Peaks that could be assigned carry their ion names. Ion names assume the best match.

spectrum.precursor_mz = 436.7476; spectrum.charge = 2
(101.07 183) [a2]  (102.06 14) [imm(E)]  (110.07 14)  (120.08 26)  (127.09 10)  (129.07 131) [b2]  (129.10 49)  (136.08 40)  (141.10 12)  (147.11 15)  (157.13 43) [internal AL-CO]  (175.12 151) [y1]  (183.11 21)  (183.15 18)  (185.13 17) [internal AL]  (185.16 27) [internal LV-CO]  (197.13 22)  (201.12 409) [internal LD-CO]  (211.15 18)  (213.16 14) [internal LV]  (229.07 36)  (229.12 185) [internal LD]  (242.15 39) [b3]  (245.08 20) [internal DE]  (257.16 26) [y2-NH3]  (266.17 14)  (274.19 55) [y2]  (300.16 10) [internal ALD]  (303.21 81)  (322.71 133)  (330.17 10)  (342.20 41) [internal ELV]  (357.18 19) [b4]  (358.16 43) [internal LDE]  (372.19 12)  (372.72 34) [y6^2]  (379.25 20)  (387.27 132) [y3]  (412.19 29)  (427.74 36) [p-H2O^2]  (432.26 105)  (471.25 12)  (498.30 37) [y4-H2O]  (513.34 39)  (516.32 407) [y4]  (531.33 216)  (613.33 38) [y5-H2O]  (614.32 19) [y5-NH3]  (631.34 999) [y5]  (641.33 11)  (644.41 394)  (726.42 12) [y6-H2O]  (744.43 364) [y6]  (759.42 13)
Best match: GALDELVR
Assignment confidence: confident, 99%
Other candidates: none in contention
Mass error: +4.9 ppm | Share of listed intensity explained: 72% | From protein: Transcription elongation factor Spt5 (spt5, Q6LXB8) | Residues: 51-58 | Taxon: Methanococcus maripaludis

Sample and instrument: The study covers Nitratidesulfovibrio vulgaris str. Hildenborough and Methanococcus maripaludis S2. The sample: treatment: monoculture; material: whole cells; medium: CCMA medium, anaerobic, 37 °C; time: stationary phase. Protease used: trypsin. Fragmentation by HCD; spectra measured on Orbitrap Exploris 480.